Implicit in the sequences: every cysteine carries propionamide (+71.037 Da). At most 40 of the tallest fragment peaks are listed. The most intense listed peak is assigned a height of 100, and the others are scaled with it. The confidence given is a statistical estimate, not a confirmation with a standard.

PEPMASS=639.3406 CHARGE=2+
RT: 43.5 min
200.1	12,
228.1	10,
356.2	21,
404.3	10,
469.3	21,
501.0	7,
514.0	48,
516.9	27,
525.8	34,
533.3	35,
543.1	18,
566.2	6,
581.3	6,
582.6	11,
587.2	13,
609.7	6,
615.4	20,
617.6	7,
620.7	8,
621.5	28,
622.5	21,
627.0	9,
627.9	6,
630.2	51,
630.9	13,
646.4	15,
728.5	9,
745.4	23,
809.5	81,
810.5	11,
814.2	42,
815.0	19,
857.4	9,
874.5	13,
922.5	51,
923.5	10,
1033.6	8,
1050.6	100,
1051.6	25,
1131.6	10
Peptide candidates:
1. NIQLYLEQEK - 0.99
Formula: C57H92N14O19
Monoisotopic mass: 1276.6663 Da
Share of listed intensity explained: 70%
Fragment assignments: {"200.1": "a2", "228.1": "b2", "356.2": "b3", "404.3": "y3", "469.3": "b4", "516.9": "y8-H2O^2+", "525.8": "y8^2+", "533.3": "y4", "582.6": "y9^2+", "615.4": "b5-NH3", "630.2": "precursor-H2O^2+", "646.4": "y5", "728.5": "b6-NH3", "745.4": "b6", "809.5": "y6", "810.5": "y6 M+1", "857.4": "b7-NH3", "874.5": "b7", "922.5": "y7", "923.5": "y7 M+1", "1033.6": "y8-NH3", "1050.6": "y8", "1051.6": "y8 M+1", "1131.6": "b9"}

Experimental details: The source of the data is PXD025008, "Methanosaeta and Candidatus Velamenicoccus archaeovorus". Sample conditions: run type: fraction series; organism: Methanosaeta and Candidatus Velamenicoccus archaeovorus (enrichment culture); material: cells; medium: methanogenic medium with limonene as carbon source; fraction: gel slice 02. Protein cleavage by trypsin. The measurements used LTQ Orbitrap Velos as the mass spectrometer and CID for fragmentation. Expect fragment mass errors of up to 0.5 m/z.